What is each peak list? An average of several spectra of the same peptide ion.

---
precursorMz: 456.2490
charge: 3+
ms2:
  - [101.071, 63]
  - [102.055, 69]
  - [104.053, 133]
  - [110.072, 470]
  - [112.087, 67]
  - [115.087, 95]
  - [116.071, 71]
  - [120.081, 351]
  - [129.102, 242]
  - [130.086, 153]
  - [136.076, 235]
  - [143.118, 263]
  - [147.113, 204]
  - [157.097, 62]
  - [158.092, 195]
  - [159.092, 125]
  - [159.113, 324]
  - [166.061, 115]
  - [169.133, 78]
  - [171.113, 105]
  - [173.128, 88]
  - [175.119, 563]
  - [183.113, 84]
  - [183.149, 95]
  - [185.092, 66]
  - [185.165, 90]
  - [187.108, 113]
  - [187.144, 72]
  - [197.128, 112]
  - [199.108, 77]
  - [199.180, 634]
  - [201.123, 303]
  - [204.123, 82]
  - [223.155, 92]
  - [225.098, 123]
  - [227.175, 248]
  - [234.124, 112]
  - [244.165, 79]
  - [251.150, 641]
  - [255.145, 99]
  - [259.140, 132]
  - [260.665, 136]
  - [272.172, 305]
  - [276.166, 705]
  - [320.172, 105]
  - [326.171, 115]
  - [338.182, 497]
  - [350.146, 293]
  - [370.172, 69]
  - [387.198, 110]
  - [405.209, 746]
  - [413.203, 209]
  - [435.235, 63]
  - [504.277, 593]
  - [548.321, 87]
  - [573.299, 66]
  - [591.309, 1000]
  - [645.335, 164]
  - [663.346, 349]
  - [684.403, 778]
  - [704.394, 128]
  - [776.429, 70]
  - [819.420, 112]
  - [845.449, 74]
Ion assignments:
y1: 175.12
y2: 276.17
y3: 405.21
y4: 504.28
y5: 591.31
y6: 704.39
y7: 819.42
b2: 251.15
b3: 338.18
b4: 435.24
b5: 548.32
b6: 663.35
b7: 776.43
y1-NH3: 158.09
y2-NH3: 259.14
y3-H2O: 387.20
y5-H2O: 573.30
b3-H2O: 320.17
b6-H2O: 645.34
b8-H2O: 845.45
a2: 223.16
int(SP-CO): 157.10
int(SV-CO): 159.11
int(LS-CO): 173.13
int(LS-H2O): 183.11
int(SP): 185.09
int(SV): 187.11
int(LS): 201.12
int(HS): 225.10
int(PID): 326.17
int(SPID): 413.20
E immonium: 102.06
H immonium: 110.07
R-NH3 immonium: 112.09
Peptide call: LHSPIDLSVETR [confident, 99%]
Calculated mass: 1365.7252 Da; Residues whose order the peaks leave open: L1-H2

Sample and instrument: Material from Escherichia coli was analysed. Fragmentation: HCD.